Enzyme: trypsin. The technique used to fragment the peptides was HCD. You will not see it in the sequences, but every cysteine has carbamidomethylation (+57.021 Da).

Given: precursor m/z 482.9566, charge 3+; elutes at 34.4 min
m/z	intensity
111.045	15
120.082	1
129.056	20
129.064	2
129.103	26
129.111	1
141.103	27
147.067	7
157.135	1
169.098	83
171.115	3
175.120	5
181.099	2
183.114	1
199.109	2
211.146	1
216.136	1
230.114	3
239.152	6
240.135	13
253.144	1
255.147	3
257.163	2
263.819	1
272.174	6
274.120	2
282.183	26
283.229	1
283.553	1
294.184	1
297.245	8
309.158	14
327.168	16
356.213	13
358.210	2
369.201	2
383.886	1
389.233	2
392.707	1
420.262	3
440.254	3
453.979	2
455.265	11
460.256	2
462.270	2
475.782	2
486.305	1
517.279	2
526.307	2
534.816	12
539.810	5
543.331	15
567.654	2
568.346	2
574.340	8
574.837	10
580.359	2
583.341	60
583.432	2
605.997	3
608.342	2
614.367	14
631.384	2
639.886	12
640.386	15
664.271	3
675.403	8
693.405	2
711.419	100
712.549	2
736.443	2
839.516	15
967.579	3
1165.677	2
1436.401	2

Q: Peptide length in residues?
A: Peptide length = 14 residues.

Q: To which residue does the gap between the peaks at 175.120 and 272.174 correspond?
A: The gap is 97.054, which matches proline (P), residue mass 97.053.

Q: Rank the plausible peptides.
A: {"PALPTQKPAGTLPR": "very high"}

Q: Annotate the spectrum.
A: 141.103 -> a2, 169.098 -> b2, 171.115 -> internal PT-CO, 175.120 -> y1, 181.099 -> internal PT-H2O, 199.109 -> internal PT, 211.146 -> internal LP, 230.114 -> internal TQ, 255.147 -> y2-NH3, 257.163 -> internal QK, 272.174 -> y2, 282.183 -> b3, 309.158 -> internal PTQ-H2O, 327.168 -> internal PTQ, 356.213 -> y7 2+, 358.210 -> internal TQK, 389.233 -> y11 3+, 420.262 -> y8 2+, 440.254 -> internal LPTQ, 455.265 -> internal PTQK, 462.270 -> b5-H2O, 475.782 -> y9-NH3 2+, 486.305 -> y4, 526.307 -> y5-NH3, 534.816 -> y10 2+, 543.331 -> y5, 574.340 -> y11-H2O 2+, 574.837 -> y11-H2O 2+ isotope, 583.341 -> y11 2+, 608.342 -> b6, 614.367 -> y6, 639.886 -> y12 2+, 640.386 -> y12 2+ isotope, 675.403 -> y13 2+, 693.405 -> y7-H2O, 711.419 -> y7, 736.443 -> b7, 839.516 -> y8, 967.579 -> y9, 1165.677 -> y11